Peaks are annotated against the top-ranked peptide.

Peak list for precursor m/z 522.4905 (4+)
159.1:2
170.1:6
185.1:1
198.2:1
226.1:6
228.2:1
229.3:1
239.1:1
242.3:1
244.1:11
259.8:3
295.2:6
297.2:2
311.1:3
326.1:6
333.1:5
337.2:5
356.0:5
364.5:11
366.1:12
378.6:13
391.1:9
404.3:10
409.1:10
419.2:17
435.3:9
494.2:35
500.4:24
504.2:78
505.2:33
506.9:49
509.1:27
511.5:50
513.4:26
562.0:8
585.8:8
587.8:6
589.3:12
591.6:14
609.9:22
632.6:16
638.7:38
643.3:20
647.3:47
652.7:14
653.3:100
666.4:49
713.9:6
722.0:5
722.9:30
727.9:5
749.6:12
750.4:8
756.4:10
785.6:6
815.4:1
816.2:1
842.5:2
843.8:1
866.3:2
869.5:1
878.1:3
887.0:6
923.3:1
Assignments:
| m/z | ion |
|---|---|
| 259.8 | y4^2 |
| 295.2 | y5^2 |
| 311.1 | b3-H2O |
| 333.1 | y2 |
| 404.3 | y3 |
| 435.3 | b7^2 |
| 500.4 | y4-H2O |
| 506.9 | y9-H2O^2 |
| 589.3 | y5 |
| 609.9 | y11^2 |
| 643.3 | b5 |
| 666.4 | y12^2 |
| 713.9 | y13-H2O^2 |
| 722.9 | y13^2 |
| 756.4 | b6 |
| 785.6 | b14^2 |
| 878.1 | b16^2 |
Putative peptide: INTQWLLTSGTTEANAWK, carrying an iron(III) ion in place of three protons (+52.911 Da) at an undetermined site (0.90)
Neutral mass: 2085.933 Da

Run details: Source species: Homo sapiens. Recorded for this sample: strain: 293T; material: cell lysate; extract: streptavidin affinity purification. Peptides were produced with trypsin as the protease. The data come from LTQ Orbitrap Velos. Fragment masses are of low resolution, good to about 0.5 m/z.